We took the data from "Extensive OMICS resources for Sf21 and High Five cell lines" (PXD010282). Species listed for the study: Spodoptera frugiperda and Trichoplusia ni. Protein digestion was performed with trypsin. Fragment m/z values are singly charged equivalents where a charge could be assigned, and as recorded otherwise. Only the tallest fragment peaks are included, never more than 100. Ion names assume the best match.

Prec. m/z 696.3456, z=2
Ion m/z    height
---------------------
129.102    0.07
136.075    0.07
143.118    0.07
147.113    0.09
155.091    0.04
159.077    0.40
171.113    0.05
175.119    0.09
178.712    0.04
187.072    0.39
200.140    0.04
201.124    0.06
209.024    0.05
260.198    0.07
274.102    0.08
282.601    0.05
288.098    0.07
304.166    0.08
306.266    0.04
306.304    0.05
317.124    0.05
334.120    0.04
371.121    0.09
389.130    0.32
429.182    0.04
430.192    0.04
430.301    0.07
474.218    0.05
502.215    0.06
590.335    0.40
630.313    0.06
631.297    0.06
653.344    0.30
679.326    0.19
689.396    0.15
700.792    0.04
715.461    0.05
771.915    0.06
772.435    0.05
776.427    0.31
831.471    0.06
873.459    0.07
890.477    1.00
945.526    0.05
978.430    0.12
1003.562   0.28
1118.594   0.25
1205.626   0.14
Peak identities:
890.477 y8
590.335 y5
159.077 a2
187.072 b2
389.130 b4
776.427 y7
1003.562 y9
1118.594 y10
689.396 y6
1205.626 y11
147.113 y1
371.121 b4-H2O
274.102 b3
873.459 y8-NH3
430.301 y4
143.118 int(GL-CO)
129.102 y1-H2O
260.198 y2
502.215 b5
630.313 y12-NH3^2+
171.113 int(GL)
474.218 a5
430.192 int(SDIN)
Match: DASDINSVC[Carbamidomethyl]GLLK
Confidence: confident
Modified residues: carbamidomethylation on C9 | Calculated monoisotopic mass: 1390.6762 Da | Protein: SLIT-ROBO Rho GTPase-activating protein 2-like (LOC113507472, A0A7E5X0B1) | Protein's organism: Trichoplusia ni | Stretches of unproven order: D1-A2, G10-L11